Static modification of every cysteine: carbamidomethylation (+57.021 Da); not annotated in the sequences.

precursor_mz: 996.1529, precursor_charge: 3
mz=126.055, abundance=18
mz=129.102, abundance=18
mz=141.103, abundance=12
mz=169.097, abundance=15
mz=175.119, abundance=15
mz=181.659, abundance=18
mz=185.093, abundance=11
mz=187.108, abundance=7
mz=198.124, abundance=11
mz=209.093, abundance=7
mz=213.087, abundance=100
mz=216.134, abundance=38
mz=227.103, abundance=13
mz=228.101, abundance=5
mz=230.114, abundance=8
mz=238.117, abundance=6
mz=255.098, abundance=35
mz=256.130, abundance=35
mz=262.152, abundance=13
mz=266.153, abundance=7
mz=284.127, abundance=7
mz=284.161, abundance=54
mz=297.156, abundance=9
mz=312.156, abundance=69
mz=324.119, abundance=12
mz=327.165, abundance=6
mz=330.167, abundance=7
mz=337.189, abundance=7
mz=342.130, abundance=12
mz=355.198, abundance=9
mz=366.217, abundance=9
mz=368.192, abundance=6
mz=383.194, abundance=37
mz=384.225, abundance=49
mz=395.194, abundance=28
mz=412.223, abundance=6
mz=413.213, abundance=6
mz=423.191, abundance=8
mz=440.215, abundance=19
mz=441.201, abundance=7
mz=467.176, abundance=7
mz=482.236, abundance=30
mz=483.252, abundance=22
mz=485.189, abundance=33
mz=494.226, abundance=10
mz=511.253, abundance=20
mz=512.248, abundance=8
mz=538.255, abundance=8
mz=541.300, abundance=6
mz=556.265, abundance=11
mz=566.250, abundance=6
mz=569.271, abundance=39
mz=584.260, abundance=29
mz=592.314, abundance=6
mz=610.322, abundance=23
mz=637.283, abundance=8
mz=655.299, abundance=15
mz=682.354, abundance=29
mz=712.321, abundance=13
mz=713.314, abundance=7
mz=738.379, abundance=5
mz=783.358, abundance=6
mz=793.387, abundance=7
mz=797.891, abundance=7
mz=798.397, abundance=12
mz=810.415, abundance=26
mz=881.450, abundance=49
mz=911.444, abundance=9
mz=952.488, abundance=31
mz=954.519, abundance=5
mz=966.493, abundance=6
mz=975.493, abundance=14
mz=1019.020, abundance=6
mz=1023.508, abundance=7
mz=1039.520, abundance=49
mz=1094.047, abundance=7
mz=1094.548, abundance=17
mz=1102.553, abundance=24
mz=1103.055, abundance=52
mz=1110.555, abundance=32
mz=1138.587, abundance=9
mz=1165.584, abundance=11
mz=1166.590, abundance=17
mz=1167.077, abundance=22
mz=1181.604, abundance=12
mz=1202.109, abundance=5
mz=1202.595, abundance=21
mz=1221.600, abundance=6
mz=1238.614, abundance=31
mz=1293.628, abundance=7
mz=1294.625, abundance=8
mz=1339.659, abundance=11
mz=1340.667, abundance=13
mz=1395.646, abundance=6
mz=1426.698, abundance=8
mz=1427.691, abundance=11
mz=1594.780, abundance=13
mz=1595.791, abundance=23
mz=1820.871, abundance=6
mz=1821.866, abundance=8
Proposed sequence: [Acetyl]-TEPDVAGAPASKPEPASTGAASAAQLSGYSR (confident)
PTMs: acetylation on the N-terminus
Chemical formula: C126H200N36O48
Calculated mass: 2985.4316 Da
Error: +1.8 ppm
Share of listed intensity explained: 66%
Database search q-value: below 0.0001
Source protein: Uridylate kinase (pyrH, P9WHK5)
Protein positions: 2-32
Stretches of unproven order: T1-D4, P9-K12, P13-E14, P15-A16, G28-Y29
Assigned peaks:
y1: 175.119
y2: 262.152
y4: 482.236
y5: 569.271
y6: 682.354
y7: 810.415
y8: 881.450
y9: 952.488
y10: 1039.520
y11: 1110.555
y12: 1181.604
y13: 1238.614
y14: 1339.659
y15: 1426.698
y17: 1594.780
y17(2+): 797.891
y19: 1820.871
y23(2+): 1102.553
y26(2+): 1202.109
b4: 485.189
b5: 584.260
b6: 655.299
b7: 712.321
b8: 783.358
b12: 1166.590
y7-NH3: 793.387
y10-H2O(2+): 511.253
y13-NH3: 1221.600
y20-NH3(2+): 966.493
y23-NH3(2+): 1094.047
b2-H2O: 255.098
b4-H2O: 467.176
b5-H2O: 566.250
b6-H2O: 637.283
a5: 556.265
internal TGA: 230.114
internal PAS-H2O: 238.117
internal PAS: 256.130
internal AGAP: 297.156
internal PDV: 312.156
internal EPD-H2O: 324.119
internal APAS: 327.165
internal KPE-H2O: 337.189
internal EPD: 342.130
internal KPE: 355.198
internal PDVA: 383.194
internal PASK: 384.225
internal PEPA: 395.194
internal PDVAG: 440.215
internal EPDV: 441.201
internal PASKPE: 610.322
y17(2+)+i: 798.397
y23-NH3(2+)+i: 1094.548
y23(2+)+i: 1103.055
y14+i: 1340.667
y15+i: 1427.691
y17+i: 1595.791
y19+i: 1821.866

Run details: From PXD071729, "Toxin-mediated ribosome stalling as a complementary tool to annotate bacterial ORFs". The sample was obtained from Mycobacterium tuberculosis H37Rv. Enzyme used for proteolysis: trypsin. Recorded on Orbitrap Eclipse.